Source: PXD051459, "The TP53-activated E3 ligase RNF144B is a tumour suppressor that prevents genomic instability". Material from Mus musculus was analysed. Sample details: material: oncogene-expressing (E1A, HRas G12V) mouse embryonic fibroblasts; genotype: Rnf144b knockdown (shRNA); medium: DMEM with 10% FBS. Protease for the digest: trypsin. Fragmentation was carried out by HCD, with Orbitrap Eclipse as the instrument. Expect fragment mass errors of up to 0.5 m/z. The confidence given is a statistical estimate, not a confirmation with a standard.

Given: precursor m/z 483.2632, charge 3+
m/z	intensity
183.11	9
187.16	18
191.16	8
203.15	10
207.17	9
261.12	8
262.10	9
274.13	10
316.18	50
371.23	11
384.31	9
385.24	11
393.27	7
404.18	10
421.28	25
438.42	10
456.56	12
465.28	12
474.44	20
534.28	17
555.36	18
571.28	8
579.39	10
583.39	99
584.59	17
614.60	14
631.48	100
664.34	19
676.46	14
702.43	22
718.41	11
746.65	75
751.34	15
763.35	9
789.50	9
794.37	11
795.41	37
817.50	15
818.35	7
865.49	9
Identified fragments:
- y2 +NK, 261.12
- y3 +C(cam), 421.28
- y4 +L, 534.28
- y5 +P, 631.48
- y5(2+), 316.18
- y6 +A, 702.43
- y7 +Y, 865.49
- b3 +REV, 385.24
- b5 +VV, 583.39
- b6 +Y, 746.65
- b7 +A, 817.50
- y3-17, 404.18
- b5+i, 584.59
- b7+i, 818.35
Proposed peptides:
1) REVVVYAPLC(cam)NK (confidence 0.99)
Bond coverage: 7 of 11
From protein: Lymphocyte-specific helicase (Hells, Q60848)
Residues: 447-458
Species: Mus musculus
Measured neutral mass: 1446.768 Da
Stretches of unproven order: R1-V3, N11-K12